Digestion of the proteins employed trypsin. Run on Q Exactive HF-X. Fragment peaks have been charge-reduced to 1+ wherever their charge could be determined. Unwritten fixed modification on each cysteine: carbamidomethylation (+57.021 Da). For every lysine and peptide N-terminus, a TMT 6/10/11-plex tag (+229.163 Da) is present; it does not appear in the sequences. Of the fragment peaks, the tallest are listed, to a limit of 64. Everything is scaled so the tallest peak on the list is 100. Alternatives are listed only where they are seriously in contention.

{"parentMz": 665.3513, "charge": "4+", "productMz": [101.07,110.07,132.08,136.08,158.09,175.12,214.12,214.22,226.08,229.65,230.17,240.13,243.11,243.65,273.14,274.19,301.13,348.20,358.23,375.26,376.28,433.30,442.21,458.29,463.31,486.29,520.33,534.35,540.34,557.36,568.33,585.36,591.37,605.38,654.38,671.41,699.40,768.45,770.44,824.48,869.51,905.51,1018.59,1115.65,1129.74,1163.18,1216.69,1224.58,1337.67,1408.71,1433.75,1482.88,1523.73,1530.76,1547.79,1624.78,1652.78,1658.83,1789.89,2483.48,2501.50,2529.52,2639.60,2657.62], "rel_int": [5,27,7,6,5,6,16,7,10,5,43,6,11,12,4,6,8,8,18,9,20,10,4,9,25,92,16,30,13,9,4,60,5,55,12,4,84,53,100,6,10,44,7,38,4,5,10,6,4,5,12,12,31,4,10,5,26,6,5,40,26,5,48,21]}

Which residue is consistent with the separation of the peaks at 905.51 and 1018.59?
Taking the difference yields 113.08, in agreement with leucine or isoleucine (L/I), residue mass 113.08.

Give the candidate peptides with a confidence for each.
GAQVNAVNQNGCTPLHYAASK
Confidence: confident, 99%

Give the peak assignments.
y1 376.28; y2 463.31; y3 534.35; y4 605.38; y5 768.45; y6 905.51; y7 1018.59; y8 1115.65; y9 1216.69; y11 1433.75; y12 1547.79; y14 1789.89; b2 358.23; b3 486.29; b4 585.36; b5 699.40; b6 770.44; b7 869.51; y12-NH3 1530.76; y13-NH3 1658.83; b4-NH3 568.33; a3 458.29; a4 557.36; a5 671.41; internal-VN 214.12; internal-NQ 243.11; internal-HY-CO 273.14; internal-HY 301.13; internal-PLH 348.20; immonium Q 101.07; immonium H 110.07; immonium Y 136.08; whole tag 230.17

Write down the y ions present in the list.
y1, y2, y3, y4, y5, y6, y7, y8, y9, y11, y12 and y14.